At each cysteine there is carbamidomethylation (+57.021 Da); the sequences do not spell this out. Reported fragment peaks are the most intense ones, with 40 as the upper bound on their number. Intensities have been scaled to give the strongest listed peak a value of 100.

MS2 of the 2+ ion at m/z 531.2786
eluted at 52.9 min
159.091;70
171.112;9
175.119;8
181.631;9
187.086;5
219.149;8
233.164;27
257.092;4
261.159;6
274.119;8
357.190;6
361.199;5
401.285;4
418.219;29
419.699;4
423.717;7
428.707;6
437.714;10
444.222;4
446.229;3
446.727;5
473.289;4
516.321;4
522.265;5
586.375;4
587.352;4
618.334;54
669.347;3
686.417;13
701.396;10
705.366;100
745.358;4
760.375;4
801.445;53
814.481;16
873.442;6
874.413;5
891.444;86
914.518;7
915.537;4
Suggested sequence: GIWSSLGWR, very high
Mods: none | Elemental formula: C50H72N14O12 | Calculated mass: 1060.5454 Da | Bonds covered: 6 of 8 | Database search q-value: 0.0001 | Protein's organism: Saccharomyces cerevisiae
Matched peaks: y1 +R at 175.119; y2 +W at 361.199; y3 +G at 418.219; y5 +SL at 618.334; y6 +S at 705.366; y7 +W at 891.444; y7++ at 446.229; b2 +GI at 171.112; b3 +W at 357.190; b4 +S at 444.222; y7-H2O at 873.442; y7-NH3 at 874.413; y7-NH3++ at 437.714; int WS at 274.119; W immonium at 159.091

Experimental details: The sample originates from Saccharomyces cerevisiae. Sample conditions: strain: BY4741; material: isolated vacuoles; genotype: vps35 deletion; time: stationary phase. Protease for the digest: trypsin. Fragmentation by HCD; spectra measured on Orbitrap Eclipse.